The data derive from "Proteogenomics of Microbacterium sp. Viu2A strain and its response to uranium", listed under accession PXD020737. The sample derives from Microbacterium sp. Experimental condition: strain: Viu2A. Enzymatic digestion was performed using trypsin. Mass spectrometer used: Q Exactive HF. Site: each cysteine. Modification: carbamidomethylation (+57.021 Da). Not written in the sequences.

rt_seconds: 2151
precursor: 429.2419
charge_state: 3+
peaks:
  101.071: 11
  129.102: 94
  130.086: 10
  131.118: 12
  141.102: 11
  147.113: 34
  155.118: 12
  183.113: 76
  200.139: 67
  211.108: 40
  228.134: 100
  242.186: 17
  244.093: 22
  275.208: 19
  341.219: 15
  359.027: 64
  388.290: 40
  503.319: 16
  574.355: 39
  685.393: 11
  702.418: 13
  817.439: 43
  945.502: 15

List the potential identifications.
LNLQDQADLKK
Conf.: 99%

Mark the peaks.
- 147.113: y1
- 275.208: y2
- 388.290: y3
- 503.319: y4
- 574.355: y5
- 702.418: y6
- 817.439: y7
- 945.502: y8
- 228.134: b2
- 341.219: b3
- 129.102: y1-H2O
- 130.086: y1-NH3
- 685.393: y6-NH3
- 211.108: b2-NH3
- 200.139: a2
- 242.186: internal-LK
- 244.093: internal-QD
- 101.071: Imm-Q

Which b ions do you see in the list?
b2 and b3.